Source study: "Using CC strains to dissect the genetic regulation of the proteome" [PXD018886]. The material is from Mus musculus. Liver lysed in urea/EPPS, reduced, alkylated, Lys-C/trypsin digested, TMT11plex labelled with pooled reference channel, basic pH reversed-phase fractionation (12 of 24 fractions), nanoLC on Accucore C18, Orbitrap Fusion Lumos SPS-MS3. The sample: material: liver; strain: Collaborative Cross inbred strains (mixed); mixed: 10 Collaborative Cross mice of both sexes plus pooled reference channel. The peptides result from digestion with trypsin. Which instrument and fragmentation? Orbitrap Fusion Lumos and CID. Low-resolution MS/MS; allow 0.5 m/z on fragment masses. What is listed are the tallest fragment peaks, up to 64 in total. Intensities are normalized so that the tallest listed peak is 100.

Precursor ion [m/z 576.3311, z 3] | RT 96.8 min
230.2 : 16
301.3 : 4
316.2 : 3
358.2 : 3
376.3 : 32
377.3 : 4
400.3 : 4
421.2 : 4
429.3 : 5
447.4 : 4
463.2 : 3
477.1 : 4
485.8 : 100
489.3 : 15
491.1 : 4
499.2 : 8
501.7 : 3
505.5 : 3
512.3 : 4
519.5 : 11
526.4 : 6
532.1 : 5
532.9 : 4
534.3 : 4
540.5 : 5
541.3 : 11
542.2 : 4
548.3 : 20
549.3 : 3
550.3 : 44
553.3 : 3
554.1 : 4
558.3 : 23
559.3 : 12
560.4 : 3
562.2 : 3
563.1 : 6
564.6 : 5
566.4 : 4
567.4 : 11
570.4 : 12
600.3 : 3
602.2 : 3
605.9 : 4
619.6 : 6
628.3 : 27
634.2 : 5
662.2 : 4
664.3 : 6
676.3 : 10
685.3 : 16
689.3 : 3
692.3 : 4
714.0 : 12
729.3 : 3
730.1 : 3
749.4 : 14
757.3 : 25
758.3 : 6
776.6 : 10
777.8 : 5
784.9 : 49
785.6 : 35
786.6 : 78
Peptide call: none found
Observed mass: 1725.971 Da